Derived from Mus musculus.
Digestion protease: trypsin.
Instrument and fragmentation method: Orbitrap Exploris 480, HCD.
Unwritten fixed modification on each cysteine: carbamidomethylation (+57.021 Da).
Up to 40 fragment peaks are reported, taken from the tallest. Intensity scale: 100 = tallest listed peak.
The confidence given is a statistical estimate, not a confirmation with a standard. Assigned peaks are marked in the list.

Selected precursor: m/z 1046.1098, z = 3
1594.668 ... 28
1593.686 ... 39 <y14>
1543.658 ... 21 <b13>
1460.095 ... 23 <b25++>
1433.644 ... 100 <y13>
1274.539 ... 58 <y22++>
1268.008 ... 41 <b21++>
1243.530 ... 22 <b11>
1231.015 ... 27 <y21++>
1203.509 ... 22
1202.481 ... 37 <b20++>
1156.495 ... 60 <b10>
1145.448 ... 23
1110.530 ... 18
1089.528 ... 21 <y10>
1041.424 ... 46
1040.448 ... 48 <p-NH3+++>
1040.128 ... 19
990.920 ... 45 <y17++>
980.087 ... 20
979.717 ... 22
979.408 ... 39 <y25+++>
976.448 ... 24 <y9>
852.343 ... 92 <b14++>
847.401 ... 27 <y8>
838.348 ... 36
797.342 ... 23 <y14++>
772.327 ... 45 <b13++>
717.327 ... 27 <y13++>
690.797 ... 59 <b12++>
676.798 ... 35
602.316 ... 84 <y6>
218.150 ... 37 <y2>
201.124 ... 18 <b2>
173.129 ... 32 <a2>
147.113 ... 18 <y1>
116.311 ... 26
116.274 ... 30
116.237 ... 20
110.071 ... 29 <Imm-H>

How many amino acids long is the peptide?
27 residues.

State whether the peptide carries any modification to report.
No, none.

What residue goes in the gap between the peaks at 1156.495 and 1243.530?
A difference of 87.035 is observed; it matches serine (S), residue mass 87.032.

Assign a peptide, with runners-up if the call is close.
{"SLECVSHEVDSHYCPSCLENMPSAEAK": "high, 99%"}